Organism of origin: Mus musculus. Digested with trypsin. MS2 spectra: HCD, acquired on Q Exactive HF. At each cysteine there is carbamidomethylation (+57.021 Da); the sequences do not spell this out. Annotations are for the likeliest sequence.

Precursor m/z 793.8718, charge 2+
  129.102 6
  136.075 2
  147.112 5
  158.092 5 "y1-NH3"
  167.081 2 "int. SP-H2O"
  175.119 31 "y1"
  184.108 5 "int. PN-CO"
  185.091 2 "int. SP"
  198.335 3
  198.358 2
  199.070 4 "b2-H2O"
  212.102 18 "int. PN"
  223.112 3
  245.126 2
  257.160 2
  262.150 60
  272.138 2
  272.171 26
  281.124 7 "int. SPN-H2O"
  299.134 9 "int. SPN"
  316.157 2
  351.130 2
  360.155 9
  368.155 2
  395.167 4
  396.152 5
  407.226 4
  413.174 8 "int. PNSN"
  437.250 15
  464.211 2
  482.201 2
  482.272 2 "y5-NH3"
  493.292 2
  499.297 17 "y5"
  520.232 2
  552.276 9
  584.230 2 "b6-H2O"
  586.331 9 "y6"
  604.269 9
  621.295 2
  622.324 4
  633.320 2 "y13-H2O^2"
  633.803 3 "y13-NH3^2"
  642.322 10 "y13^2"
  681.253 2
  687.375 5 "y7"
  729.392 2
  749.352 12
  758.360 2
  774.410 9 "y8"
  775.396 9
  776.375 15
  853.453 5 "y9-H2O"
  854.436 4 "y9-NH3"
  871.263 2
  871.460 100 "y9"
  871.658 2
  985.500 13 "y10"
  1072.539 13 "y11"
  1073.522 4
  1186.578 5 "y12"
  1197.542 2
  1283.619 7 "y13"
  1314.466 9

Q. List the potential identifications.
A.
* ESSPNSNPSTSPGGIR 99%

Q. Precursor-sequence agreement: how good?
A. The mass error is -2.6 ppm, as the calculated m/z is 793.8739.

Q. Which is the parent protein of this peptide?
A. 5'-AMP-activated protein kinase subunit gamma-2 (Prkag2, Q91WG5), residues 133 to 148.

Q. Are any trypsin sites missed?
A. It has none.

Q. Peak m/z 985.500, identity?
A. m/z 985.500 = y10; the last 10 residues (NPSTSPGGIR), charge 1+.